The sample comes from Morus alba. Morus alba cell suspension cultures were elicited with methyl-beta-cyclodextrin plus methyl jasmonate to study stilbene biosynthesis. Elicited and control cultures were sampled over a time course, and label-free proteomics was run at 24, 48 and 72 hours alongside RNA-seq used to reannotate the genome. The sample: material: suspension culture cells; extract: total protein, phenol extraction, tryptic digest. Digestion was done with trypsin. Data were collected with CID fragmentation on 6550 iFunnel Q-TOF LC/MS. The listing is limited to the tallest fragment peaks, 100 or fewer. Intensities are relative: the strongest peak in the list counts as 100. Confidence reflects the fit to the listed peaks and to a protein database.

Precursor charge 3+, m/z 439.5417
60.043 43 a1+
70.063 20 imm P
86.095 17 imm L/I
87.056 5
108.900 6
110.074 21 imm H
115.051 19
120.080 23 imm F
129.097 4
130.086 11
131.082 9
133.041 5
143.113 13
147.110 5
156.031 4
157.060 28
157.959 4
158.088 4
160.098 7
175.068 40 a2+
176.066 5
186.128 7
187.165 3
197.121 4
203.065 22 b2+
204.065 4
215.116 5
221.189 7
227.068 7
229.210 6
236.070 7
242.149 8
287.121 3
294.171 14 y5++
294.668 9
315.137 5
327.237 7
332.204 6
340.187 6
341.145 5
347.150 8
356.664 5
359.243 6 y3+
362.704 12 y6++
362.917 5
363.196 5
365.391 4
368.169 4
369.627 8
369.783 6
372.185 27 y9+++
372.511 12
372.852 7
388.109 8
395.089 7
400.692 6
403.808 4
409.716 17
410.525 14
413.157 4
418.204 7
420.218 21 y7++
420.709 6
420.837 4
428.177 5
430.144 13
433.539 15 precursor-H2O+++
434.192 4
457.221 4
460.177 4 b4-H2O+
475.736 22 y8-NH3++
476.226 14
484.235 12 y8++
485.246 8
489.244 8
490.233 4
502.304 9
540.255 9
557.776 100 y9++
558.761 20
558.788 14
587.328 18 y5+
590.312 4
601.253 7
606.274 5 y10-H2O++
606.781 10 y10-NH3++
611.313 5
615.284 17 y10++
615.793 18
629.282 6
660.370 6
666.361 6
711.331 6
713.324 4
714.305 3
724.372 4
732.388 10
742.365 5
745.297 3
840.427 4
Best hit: SDFQDHPMLAR
Assignment confidence: almost certain
Modified residues: none
Elemental formula: C56H85N17O18S
Precursor mass error: +4.1 ppm
Bond coverage: 7 of 10
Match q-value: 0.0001
Protein match: Pre-mRNA-splicing factor SPF27-like protein (L484_017406, W9RFJ2)
Observed mass: 1315.603 Da